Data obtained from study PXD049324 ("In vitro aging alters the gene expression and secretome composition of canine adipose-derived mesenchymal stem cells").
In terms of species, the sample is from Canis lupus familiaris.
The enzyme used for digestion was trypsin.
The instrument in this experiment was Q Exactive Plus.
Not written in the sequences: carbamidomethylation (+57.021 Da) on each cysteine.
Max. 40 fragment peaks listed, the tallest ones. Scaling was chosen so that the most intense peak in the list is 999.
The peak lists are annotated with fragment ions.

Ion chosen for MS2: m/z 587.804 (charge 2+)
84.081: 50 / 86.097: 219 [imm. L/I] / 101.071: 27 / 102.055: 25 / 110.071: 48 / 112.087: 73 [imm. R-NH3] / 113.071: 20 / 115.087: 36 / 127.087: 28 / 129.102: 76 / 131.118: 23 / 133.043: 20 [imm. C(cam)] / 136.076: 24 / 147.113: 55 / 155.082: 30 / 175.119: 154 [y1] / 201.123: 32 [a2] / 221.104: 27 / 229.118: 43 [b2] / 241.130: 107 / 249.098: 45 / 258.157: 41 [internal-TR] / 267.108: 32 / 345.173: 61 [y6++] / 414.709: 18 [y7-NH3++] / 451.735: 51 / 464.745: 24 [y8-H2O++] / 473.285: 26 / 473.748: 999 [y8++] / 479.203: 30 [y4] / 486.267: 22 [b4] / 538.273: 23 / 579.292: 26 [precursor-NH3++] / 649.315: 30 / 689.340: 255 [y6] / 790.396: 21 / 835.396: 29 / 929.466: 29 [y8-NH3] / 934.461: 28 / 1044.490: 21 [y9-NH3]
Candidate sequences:
1) LDTRPLCSGR (confidence 90%)
Mods: only the fixed ones | Calculated mass: 1173.5924 Da | Matched intensity: 71% | Backbone bonds with an ion: 4 of 9 | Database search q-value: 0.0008 | Protein match: Tenascin (TNC, A0A8I3NFV4) | Position in protein: 155-164 | Taxon: Canis lupus | Neutral mass: 1173.593 Da | Residues whose order the peaks leave open: L1-D2, T3-R4, P5-L6, C7-G9